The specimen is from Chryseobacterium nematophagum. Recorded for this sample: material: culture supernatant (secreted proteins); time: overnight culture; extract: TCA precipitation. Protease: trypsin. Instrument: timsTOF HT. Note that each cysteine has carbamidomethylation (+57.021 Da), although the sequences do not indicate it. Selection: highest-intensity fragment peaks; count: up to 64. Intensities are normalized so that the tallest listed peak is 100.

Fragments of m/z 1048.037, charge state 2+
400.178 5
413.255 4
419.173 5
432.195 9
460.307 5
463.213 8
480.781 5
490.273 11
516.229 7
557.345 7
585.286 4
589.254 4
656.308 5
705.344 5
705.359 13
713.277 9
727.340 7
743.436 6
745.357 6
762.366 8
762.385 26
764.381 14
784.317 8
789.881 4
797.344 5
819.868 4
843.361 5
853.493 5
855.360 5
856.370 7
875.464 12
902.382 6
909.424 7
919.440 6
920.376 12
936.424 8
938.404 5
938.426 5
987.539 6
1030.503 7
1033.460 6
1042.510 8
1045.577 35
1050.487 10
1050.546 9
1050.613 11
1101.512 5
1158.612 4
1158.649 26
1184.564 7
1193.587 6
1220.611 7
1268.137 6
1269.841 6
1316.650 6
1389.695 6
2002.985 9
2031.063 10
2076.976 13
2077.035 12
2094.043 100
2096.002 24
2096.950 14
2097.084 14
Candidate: MSNVYDNILGLIGNTPM[Oxidation]VK (very likely)
Molecular formula: C91H151N23O29S2 | Calculated monoisotopic mass: 2094.0489 Da | Share of listed intensity explained: 28% | Bond coverage: 7 of 18 | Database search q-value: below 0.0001 | Observed mass: 2094.059 Da | Residues whose order the peaks leave open: M1-V4, Y5-I8, G10-L11, N14-T15, P16-K19
Fragment ions: 432.195 is b4; 490.273 is y4; 705.359 is y6; 745.357 is y7-NH3; 762.385 is y7; 875.464 is y8; 920.376 is b8-NH3; 1033.460 is b9-NH3; 1045.577 is y10; 1050.487 is b9; 1158.649 is y11; 1220.611 is b11; 1316.650 is b12-NH3